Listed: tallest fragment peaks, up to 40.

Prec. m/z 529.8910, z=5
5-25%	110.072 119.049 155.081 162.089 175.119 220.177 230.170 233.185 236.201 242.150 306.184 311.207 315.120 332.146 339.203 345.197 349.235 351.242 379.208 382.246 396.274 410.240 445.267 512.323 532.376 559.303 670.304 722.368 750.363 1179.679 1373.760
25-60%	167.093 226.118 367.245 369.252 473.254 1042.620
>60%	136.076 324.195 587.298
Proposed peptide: [TMT6plex]-DQNYPGAIAIH[Carbamidomethyl]HPNVAEK[TMT6plex]R
Probability correct: 85%
Molecular formula: C111[13C]8H187N33[15N]2O33
Mass error: -2.0 ppm
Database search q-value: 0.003
Residues whose order the peaks leave open: P5-I10, P13-E17
Peaks accounted for:
mz,ion
110.072,Imm-H
136.076,Imm-Y
155.081,internal PG
175.119,y1+
226.118,internal PGA
230.170,intact tag
242.150,internal GAI
332.146,internal H[Carbamidomethyl]H
339.203,internal PGAI
345.197,b1+
369.252,internal AIAI
379.208,internal AIH[Carbamidomethyl]
410.240,internal PGAIA
473.254,b2+
532.376,y2+
559.303,a3+
587.298,b3+
722.368,a4+
750.363,b4+
1042.620,y7+
1179.679,y8+
1373.760,y9+

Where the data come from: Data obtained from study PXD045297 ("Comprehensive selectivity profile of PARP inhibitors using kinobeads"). Source species: Homo sapiens. Digestion of the proteins employed trypsin.